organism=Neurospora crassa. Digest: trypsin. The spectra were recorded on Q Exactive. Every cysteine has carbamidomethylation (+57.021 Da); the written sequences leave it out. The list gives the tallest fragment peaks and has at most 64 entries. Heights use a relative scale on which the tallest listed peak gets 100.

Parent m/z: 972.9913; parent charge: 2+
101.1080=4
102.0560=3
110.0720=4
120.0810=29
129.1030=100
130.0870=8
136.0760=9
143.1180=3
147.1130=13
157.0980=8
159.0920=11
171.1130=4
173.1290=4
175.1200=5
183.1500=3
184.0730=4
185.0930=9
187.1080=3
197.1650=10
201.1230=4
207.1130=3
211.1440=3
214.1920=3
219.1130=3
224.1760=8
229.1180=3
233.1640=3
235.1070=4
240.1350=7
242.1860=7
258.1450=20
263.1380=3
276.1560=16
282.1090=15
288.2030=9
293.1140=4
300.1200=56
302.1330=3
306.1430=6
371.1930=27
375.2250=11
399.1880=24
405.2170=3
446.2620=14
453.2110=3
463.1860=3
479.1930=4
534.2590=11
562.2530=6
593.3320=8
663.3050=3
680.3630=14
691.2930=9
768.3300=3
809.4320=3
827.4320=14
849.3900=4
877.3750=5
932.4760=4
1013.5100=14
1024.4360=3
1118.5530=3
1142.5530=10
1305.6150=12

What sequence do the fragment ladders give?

At charge 2+, a precursor m/z of 972.9913 gives a neutral mass of 1943.968 Da.

Start at 19.018 (water plus a proton) and follow the y series from the C-terminus:
y1 147.1130: +128.0952 = K
y2 276.1560: +129.0430 = E
y3 375.2250: +99.0690 = V
y4 446.2620: +71.0370 = A
y5 593.3320: +147.0700 = F
y6 680.3630: +87.0310 = S
y7 827.4320: +147.0690 = F
y8 1013.5100: +186.0780 = W
y9 1142.5530: +129.0430 = E
y10 1305.6150: +163.0620 = Y
Delta (MH+ - last y): 639.36 = an unresolved gap

b series (read from the N-terminus; start 1.007, a proton):
b2 242.1860: +241.1787 = perhaps K + L/I (order unknown)
b? 932.4760: +690.2900 = an unresolved gap
b? 1118.5530: +186.0770 = W

b 242.1860 plus y 1305.6150 differs from the neutral mass plus two protons by 398.18 = an unresolved gap

Reading, N- to C-terminus: <gap 241.1787><gap 398.18>YEWFSFAVEK (unresolved stretches are given as masses).

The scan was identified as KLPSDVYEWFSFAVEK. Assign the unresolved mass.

- KL: calculated 241.179, observed 241.1787
- PSDV: calculated 398.180, observed 398.18
The peptide's calculated mass is 1943.967 Da.

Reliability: 0.99
Annotation: 147.1130 is y1, 276.1560 is y2, 375.2250 is y3, 446.2620 is y4, 593.3320 is y5, 680.3630 is y6, 827.4320 is y7, 1013.5100 is y8, 1142.5530 is y9, 1305.6150 is y10, 242.1860 is b2, 932.4760 is b8, 1118.5530 is b9, 129.1030 is y1-18, 130.0870 is y1-17, 258.1450 is y2-18, 224.1760 is b2-18, 101.1080 is a1, 214.1920 is a2, 282.1090 is internal PSD-18, 300.1200 is internal PSD, 302.1330 is internal SDV, 306.1430 is internal SFA, 399.1880 is internal PSDV, 405.2170 is internal SFAV, 453.2110 is internal FSFA, 479.1930 is internal YEW, 562.2530 is internal PSDVY, 691.2930 is internal PSDVYE, 102.0560 is imm(E), 120.0810 is imm(F), 136.0760 is imm(Y), 159.0920 is imm(W)